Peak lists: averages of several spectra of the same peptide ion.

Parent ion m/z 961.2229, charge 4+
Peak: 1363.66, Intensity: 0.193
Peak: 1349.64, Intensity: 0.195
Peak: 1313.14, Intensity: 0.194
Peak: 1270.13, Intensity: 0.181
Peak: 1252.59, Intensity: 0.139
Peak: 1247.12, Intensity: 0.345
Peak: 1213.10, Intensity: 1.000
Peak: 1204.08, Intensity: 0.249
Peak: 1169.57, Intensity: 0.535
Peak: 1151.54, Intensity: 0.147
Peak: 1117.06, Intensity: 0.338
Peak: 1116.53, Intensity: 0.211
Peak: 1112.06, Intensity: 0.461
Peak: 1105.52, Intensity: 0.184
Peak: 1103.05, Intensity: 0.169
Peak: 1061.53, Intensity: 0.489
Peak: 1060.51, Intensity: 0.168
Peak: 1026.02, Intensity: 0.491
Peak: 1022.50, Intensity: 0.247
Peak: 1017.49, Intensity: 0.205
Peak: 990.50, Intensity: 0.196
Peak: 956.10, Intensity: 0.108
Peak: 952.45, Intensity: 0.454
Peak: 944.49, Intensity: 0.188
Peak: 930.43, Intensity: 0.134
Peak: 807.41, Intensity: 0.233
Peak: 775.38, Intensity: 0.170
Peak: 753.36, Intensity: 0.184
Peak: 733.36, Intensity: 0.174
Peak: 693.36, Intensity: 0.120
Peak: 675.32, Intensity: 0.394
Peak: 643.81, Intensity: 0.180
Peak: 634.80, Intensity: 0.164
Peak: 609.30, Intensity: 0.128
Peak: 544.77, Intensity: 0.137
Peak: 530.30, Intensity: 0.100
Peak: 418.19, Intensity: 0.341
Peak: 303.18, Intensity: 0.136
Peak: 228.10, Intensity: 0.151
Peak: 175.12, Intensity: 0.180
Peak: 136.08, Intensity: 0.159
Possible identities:
- GSTQQRQGSSVTSLSDTAATRIPYPTESQNYNLGAR	0.99
Modifications: none | Calculated mass: 3840.8627 Da | Explained intensity: 78% | Cleavages seen: 21 of 35 | Order taken from the database: G1-S9, S13-L14, T20-R21, P23-Y24, S28-Q29, N32-L33, G34-A35
Ion assignments: 175.12 [y1]; 303.18 [y3]; 530.30 [y5]; 693.36 [y6]; 807.41 [y7]; 1022.50 [y9]; 1151.54 [y10]; 1252.59 [y11]; 1349.64 [y12]; 675.32 [y12^2]; 990.50 [y17^2]; 1026.02 [y18^2]; 1061.53 [y19^2]; 1112.06 [y20^2]; 1169.57 [y21^2]; 1213.10 [y22^2]; 1313.14 [y24^2]; 1363.66 [y25^2]; 930.43 [b9]; 1017.49 [b10]; 1116.53 [b11]; 609.30 [b12^2]; 1060.51 [b21^2]; 1117.06 [b22^2]; 1247.12 [b24^2]; 1103.05 [y20-H2O^2]; 1204.08 [y22-H2O^2]; 228.10 [b3-H2O]; 643.81 [b13-H2O^2]; 136.08 [Y immonium]

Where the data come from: organism=Escherichia coli. The fragmentation method was HCD.